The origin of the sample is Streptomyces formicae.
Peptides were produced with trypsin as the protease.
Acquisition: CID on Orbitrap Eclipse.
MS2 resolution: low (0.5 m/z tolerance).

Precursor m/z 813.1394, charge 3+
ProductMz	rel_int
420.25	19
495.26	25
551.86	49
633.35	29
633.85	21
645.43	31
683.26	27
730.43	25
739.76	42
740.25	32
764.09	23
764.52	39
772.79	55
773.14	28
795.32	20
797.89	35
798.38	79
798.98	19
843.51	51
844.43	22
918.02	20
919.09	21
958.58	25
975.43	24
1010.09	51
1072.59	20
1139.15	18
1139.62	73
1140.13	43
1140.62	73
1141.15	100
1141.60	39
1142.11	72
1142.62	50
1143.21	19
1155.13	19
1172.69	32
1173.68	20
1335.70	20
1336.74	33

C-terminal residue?
Arginine, symbol R.

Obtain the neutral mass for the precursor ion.
Mass (neutral) 2436.396 Da, computed as (m/z − 1.00728) × 3.

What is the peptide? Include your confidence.
1) [+304.2071]-DK[+304.2071]HLYTLDLGALVAGSR (99%)

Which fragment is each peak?
| m/z | ion |
|---|---|
| 730.43 | y8 |
| 843.51 | y9 +L |
| 958.58 | y10 +D |
| 1172.69 | y12 +TL |
| 1335.70 | y13 +Y |
| 1010.09 | y16^2 +K[+304.2071]HL |
| 420.25 | b1 +[+304.2071]-D |
| 495.26 | b3^2 +K[+304.2071]H |
| 551.86 | b4^2 +L |
| 633.35 | b5^2 +Y |
| 798.38 | b8^2 +TLD |
| 975.43 | b12^2 |
| 844.43 | y9 isotope |
| 1173.68 | y12 isotope |

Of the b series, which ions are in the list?
b1, b3, b4, b5, b8 and b12.

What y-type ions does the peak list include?
y8, y9, y10, y12, y13 and y16.

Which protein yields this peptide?
ATP-dependent Clp protease ATP-binding subunit (J4032_02715, A0ABY3WDC2), residues 241 to 257 (other genes whose proteins hold it: 1).